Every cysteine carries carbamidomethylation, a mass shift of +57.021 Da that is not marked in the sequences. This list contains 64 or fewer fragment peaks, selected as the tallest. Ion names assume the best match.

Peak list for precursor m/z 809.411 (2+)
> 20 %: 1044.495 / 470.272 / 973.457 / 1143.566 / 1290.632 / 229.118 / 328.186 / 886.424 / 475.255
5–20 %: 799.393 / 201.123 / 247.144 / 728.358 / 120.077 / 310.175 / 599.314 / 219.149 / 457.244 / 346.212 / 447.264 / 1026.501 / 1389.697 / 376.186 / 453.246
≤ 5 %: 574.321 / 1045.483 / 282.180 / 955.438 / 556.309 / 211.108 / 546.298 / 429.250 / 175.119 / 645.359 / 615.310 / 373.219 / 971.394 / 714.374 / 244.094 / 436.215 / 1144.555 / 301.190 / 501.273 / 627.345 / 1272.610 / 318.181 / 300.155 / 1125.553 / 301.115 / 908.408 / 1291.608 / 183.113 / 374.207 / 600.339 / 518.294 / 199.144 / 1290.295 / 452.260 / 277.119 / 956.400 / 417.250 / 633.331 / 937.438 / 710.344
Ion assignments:
175.119,y1 +R
373.219,y3 +PT
470.272,y4 +P
599.314,y5 +E
728.358,y6 +E
799.393,y7 +A
886.424,y8 +S
973.457,y9 +S
1044.495,y10 +A
1143.566,y11 +V
1290.632,y12 +F
1389.697,y13 +V
229.118,b2 +EV
328.186,b3 +V
475.255,b4 +F
574.321,b5 +V
645.359,b6 +A
452.260,y4-H2O
453.246,y4-NH3
710.344,y6-H2O
955.438,y9-H2O
1125.553,y11-H2O
1272.610,y12-H2O
211.108,b2-H2O
310.175,b3-H2O
457.244,b4-H2O
556.309,b5-H2O
627.345,b6-H2O
714.374,b7-H2O
201.123,a2
199.144,internal VV
219.149,internal VF-CO
247.144,internal VF
318.181,internal FVA
346.212,internal VVF
417.250,internal VFVA
Peptide call: EVVFVASSAEEPPTR
Confidence in the match: secure, 99%
PTMs: none; Molecular formula: C71H112N18O25; Monoisotopic mass: 1616.8046 Da; Cleavages seen: 12 of 14; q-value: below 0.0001; Measured neutral mass: 1616.807 Da

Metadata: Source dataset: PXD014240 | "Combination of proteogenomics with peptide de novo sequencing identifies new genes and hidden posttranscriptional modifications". Organism(s): Sordaria macrospora. Sample conditions: strain: R19027 (wild type); genotype: wild type; genome: PRJNA391581; material: mycelium; time: 7 days; medium: BMM liquid medium; method: trypsin digestion, pH 8. Proteolysis: trypsin.